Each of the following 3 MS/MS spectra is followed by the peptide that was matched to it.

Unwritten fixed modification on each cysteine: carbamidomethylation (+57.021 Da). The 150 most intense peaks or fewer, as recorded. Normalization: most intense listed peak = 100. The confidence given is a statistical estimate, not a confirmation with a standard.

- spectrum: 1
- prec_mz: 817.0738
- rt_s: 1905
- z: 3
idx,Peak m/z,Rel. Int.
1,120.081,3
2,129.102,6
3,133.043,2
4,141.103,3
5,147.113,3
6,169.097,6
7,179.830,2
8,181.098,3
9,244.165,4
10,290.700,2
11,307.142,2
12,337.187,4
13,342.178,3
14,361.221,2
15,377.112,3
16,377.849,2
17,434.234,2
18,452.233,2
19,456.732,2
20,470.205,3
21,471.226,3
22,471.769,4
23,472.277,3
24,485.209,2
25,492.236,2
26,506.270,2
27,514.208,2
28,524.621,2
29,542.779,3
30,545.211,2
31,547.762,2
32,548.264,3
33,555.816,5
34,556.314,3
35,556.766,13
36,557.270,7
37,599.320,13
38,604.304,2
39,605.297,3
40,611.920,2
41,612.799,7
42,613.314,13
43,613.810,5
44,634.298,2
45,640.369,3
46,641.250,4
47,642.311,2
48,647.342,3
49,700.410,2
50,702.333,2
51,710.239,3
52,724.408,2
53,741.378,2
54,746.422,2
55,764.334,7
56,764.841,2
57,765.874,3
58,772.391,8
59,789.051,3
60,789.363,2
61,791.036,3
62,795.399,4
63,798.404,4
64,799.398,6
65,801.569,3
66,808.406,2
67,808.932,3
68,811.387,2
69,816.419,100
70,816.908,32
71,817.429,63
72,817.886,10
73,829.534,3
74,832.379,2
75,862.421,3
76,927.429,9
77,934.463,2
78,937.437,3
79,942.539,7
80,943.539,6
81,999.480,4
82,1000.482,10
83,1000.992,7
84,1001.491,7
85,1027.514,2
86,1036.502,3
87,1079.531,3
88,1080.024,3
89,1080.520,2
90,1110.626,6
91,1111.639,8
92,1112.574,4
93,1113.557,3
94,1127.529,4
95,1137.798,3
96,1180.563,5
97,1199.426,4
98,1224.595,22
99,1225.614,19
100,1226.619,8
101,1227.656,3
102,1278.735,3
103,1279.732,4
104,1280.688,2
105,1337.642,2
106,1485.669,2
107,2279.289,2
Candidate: RNAEKPTDAEIPTVSAADIYCK
Assignment confidence: fairly high
Close rivals: n/a
Calculated monoisotopic mass: 2448.1955 Da | Neutral mass: 2448.200 Da
Matched peaks: 1224.595 = y11+, 1225.614 = b11+, 556.766 = b10++, 613.314 = b11++, 599.320 = b5+, 927.429 = y8+, 1226.619 = b11+ iso1, 557.270 = b10++ iso1, 612.799 = y11++, 129.102 = y1-H2O+, 1127.529 = y10+, 471.226 = b4+, 548.264 = b10-NH3++, 147.113 = y1+, 470.205 = y3+, 811.387 = prec-NH3+++, 604.304 = b11-H2O++, 547.762 = b10-H2O++, 133.043 = imm. C(cam), 456.732 = b8++, 307.142 = y2+

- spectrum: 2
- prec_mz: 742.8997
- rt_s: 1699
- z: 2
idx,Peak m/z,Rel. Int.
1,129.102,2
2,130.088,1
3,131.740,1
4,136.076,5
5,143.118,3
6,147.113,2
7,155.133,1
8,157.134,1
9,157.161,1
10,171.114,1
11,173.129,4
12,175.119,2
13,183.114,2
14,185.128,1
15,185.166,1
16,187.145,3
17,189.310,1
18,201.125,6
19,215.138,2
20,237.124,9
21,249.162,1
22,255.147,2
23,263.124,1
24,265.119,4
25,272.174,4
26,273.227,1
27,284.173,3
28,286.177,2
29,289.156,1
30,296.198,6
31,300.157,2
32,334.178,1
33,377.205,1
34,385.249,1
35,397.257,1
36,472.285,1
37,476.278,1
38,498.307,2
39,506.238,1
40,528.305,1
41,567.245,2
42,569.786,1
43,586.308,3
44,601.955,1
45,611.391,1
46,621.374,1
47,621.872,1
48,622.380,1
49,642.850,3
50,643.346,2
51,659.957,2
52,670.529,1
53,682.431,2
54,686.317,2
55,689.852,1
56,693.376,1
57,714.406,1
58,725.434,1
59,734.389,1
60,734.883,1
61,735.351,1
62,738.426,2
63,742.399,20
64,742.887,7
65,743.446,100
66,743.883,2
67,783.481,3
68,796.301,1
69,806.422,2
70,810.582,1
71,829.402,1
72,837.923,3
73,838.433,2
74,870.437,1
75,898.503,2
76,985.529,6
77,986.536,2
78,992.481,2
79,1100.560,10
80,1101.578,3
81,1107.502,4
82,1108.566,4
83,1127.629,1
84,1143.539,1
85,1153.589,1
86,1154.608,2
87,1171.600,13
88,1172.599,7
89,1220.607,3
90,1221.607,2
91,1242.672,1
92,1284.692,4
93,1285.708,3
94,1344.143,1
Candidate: VTIADSDTALTLHK
Assignment confidence: high
Close rivals: n/a
Calculated monoisotopic mass: 1483.7882 Da | Neutral mass: 1483.785 Da
Matched peaks: 1171.600 = y11+, 1100.560 = y10+, 1172.599 = y11+ iso1, 201.125 = b2+, 296.198 = b3-H2O+, 985.529 = y9+, 1284.692 = y12+, 173.129 = a2+, 187.145 = int TI-CO, 642.850 = y12++, 783.481 = y7+, 586.308 = y11++, 284.173 = y2+, 498.307 = y4+, 183.114 = b2-H2O+, 147.113 = y1+, 643.346 = y12++ iso1, 986.536 = y9+ iso1, 129.102 = y1-H2O+, 215.138 = int TI, 898.503 = y8+, 682.431 = y6+, 300.157 = int IAD, 286.177 = int TIA, 611.391 = y5+, 130.088 = y1-NH3+, 185.128 = int IA, 1153.589 = y11-H2O+, 734.389 = prec-NH3++, 397.257 = y3+, 385.249 = b4+, 157.134 = int IA-CO, 693.376 = y13++

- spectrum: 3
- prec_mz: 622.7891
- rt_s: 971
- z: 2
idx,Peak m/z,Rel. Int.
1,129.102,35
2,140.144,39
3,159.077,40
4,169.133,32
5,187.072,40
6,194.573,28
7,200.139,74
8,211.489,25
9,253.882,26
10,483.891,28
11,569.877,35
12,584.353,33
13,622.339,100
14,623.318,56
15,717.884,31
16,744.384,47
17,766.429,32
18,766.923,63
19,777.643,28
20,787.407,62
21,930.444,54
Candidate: GEQGECPIAAGR
Assignment confidence: fairly high
Close rivals: n/a
Calculated monoisotopic mass: 1243.5615 Da | Neutral mass: 1243.564 Da
Matched peaks: 930.444 = y9+, 744.384 = y7+, 159.077 = a2+, 187.072 = b2+, 584.353 = y6+

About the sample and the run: Protease used: trypsin. Instrument: LTQ Orbitrap Elite, HCD.